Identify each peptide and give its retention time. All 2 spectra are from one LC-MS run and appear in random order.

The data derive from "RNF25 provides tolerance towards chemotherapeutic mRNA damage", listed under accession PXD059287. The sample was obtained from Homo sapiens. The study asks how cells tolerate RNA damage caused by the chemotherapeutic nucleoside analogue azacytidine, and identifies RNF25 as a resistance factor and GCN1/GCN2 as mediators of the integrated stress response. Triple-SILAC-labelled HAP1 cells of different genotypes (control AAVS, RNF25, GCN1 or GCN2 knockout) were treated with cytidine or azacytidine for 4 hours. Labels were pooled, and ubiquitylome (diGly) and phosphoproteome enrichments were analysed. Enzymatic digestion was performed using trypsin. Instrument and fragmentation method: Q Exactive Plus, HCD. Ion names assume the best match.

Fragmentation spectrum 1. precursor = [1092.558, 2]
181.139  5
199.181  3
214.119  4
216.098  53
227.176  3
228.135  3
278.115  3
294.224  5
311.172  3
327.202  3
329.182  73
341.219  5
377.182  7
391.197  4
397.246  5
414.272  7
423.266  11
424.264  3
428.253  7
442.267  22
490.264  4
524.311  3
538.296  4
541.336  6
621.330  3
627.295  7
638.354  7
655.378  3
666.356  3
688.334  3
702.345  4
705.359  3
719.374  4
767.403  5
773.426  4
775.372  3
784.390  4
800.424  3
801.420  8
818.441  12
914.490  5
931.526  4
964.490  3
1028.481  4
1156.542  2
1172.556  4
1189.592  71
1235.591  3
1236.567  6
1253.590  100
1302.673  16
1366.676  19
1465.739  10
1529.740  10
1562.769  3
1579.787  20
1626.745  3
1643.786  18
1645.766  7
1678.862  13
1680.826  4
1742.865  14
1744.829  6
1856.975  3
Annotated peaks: 181.139 is y1, 294.224 is y2, 423.266 is y3, 538.296 is y4, 666.356 is y5, 767.403 is y6, 1028.481 is y8, 1156.542 is y9, 1253.590 is y10, 627.295 is y10^2, 1366.676 is y11, 1529.740 is y12, 1643.786 is y13, 1742.865 is y14, 216.098 is b2, 329.182 is b3, 442.267 is b4, 541.336 is b5, 655.378 is b6, 818.441 is b7, 931.526 is b8, 1189.592 is y10-64, 1235.591 is y10-18, 1236.567 is y10-17, 1302.673 is y11-64, 1465.739 is y12-64, 1579.787 is y13-64, 1626.745 is y13-17, 1678.862 is y14-64, 311.172 is b3-18, 524.311 is b5-17, 638.354 is b6-17, 800.424 is b7-18, 801.420 is b7-17, 1744.829 is b15-17, 414.272 is a4, 199.181 is internal-LI-28, 214.119 is internal-VN, 227.176 is internal-LI, 228.135 is internal-NL, 278.115 is internal-NY, 327.202 is internal-IVN, 341.219 is internal-NLI, 377.182 is internal-VNY, 391.197 is internal-NYL, 490.264 is internal-IVNY
Best candidate: TNLIVNYLPQNM(ox)TQDELR(+6) (confidence 99%)
tR = 63.7 min

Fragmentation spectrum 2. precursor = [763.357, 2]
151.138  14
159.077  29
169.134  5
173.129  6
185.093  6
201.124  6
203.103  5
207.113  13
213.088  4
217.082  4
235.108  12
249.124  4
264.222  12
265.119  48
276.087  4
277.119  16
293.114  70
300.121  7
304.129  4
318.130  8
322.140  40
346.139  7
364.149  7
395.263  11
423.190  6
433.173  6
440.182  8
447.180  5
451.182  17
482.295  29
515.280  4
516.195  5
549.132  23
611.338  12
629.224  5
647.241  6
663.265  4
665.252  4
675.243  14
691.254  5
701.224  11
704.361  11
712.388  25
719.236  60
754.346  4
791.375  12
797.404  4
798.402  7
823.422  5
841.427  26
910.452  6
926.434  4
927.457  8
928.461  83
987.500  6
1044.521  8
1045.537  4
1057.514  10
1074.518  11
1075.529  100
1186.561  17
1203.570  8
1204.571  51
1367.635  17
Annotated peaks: 151.138 is y1, 264.222 is y2, 395.263 is y3, 482.295 is y4, 611.338 is y5, 712.388 is y6, 841.427 is y7, 928.461 is y8, 1075.529 is y9, 1204.571 is y10, 1367.635 is y11, 159.077 is b2, 322.140 is b3, 451.182 is b4, 823.422 is y7-18, 910.452 is y8-18, 1057.514 is y9-18, 1186.561 is y10-18, 304.129 is b3-18, 433.173 is b4-18, 423.190 is a4, 754.346 is prec-18^2, 207.113 is internal-AY-28, 217.082 is internal-SE, 235.108 is internal-AY, 249.124 is internal-EF-28, 265.119 is internal-YE-28, 277.119 is internal-EF, 293.114 is internal-YE, 300.121 is internal-SET-18, 318.130 is internal-SET, 346.139 is internal-AYE-18, 364.149 is internal-AYE, 440.182 is internal-YEF
Best candidate: SAYEFSETESMLK(+4) (confidence 99%)
tR = 53.8 min